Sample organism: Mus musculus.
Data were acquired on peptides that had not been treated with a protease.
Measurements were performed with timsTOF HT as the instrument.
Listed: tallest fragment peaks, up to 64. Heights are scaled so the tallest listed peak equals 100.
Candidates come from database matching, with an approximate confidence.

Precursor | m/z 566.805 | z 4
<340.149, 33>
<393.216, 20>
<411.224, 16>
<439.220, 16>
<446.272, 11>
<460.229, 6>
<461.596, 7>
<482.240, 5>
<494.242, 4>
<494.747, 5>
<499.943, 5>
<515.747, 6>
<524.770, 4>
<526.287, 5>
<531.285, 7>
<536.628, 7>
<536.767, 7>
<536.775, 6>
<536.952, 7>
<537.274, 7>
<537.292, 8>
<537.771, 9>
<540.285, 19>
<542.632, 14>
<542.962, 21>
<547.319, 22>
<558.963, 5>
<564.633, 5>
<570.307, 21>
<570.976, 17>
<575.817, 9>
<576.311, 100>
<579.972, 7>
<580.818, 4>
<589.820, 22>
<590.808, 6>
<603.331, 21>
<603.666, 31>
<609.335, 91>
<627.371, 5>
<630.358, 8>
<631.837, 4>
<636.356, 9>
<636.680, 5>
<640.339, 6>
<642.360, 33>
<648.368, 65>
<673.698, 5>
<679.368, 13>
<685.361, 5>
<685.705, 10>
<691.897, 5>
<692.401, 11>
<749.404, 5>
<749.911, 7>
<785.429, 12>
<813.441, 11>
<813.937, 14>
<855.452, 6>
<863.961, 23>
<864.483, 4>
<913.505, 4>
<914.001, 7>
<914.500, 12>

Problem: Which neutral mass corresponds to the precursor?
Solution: Neutral mass = 4 × (m/z − 1.00728) = 2263.191 Da.

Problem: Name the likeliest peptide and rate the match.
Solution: [Gln->pyro-Glu]-QVEVVTQDERKALHTTASLR, almost certain

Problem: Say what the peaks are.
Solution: {"y15+++": 576.31, "y16+++": 609.34, "y6+": 648.37, "b3+": 340.15, "y17+++": 642.36, "y15++": 863.96, "y5+": 547.32, "y14+++ iso1": 542.96, "y7++": 393.22, "a4+": 411.22, "b4+": 439.22, "y14+++": 542.63, "y14++ iso1": 813.94, "y16++ iso2": 914.50, "y7+": 785.43, "y14++": 813.44, "y4+": 446.27, "y6-H2O+": 630.36, "y16++ iso1": 914.00, "y13++ iso1": 749.91, "y12+++": 461.60, "y15-NH3++": 855.45, "y11++": 627.37, "y13+++": 499.94, "y12++": 691.90, "y18+++": 685.36, "y13++": 749.40, "y16++": 913.51}